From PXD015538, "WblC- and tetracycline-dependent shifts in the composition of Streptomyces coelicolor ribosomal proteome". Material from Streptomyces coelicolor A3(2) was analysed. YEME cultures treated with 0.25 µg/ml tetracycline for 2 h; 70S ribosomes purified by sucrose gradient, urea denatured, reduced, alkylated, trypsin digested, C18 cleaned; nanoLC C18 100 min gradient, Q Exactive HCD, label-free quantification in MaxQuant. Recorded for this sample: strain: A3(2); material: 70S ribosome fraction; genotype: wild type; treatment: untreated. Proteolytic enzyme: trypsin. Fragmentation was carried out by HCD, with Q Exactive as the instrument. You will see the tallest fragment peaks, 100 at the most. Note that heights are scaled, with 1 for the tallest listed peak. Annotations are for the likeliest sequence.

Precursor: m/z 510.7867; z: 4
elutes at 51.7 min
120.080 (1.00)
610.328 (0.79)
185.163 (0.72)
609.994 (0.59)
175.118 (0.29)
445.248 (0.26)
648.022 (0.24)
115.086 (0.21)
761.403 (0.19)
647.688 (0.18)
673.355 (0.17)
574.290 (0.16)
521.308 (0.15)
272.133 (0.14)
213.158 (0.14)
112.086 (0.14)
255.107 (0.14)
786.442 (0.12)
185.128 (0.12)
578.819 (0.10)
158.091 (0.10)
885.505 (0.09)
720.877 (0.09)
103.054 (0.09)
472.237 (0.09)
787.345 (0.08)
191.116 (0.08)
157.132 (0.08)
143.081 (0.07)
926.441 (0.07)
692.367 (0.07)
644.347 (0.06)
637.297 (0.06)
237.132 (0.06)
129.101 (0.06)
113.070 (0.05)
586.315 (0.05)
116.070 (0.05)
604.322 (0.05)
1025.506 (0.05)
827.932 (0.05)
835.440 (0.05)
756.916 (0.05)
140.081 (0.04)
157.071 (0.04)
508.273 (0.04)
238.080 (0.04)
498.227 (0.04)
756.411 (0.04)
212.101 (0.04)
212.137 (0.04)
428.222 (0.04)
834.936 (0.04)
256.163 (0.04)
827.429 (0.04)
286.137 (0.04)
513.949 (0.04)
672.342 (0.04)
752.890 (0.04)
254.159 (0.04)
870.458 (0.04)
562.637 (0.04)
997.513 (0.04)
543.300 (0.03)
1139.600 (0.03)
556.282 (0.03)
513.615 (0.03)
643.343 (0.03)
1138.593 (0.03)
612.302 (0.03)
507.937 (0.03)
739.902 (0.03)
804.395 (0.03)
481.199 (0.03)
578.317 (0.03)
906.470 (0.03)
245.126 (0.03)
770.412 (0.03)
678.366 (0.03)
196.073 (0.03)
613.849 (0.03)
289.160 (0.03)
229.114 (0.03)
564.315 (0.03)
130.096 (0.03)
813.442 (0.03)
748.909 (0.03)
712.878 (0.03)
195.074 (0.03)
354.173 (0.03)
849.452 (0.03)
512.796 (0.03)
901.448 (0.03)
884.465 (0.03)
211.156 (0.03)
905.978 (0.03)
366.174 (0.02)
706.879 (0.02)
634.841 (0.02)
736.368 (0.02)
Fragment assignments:
112.086 imm(R-NH3)
115.086 AA-CO internal
120.080 imm(F)
143.081 AA internal
157.132 IA-CO internal
158.091 y1-NH3
175.118 y1
185.128 IA internal
185.163 a2
213.158 b2
229.114 VE internal
245.126 FP internal
254.159 PR internal
256.163 IAA internal
272.133 y2-NH3
286.137 VEG internal
289.160 y2
428.222 y4-NH3
445.248 y4
498.227 PRED internal
512.796 y9-NH3++
513.615 y13+++
513.949 y13+++ isotope
521.308 y9++
556.282 y5-H2O
562.637 y14+++
574.290 y5
578.317 b10++
578.819 y10++
586.315 y15+++
609.994 y16+++
610.328 y16+++ isotope
643.343 y11++
647.688 y17+++
648.022 y17+++ isotope
673.355 y6
712.878 y12-NH3++
761.403 y13-NH3++
786.442 y7
834.936 y14-NH3++
835.440 y14-NH3++ isotope
870.458 y15-NH3++
885.505 y8
905.978 y16-NH3++
1138.593 b10-NH3
1139.600 y10-NH3
Proposed peptides:
1. VIAAFPREDRVLVEGVNR: confident
Monoisotopic mass: 2039.1276 Da; Matched intensity: 74%; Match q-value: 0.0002; Source protein: Large ribosomal subunit protein uL24 (rplX, Q9L0C9); Protein positions: 23-40; Organism: Streptomyces coelicolor; Observed mass: 2039.118 Da; Order not shown by the fragments: P6-R7, G15-V16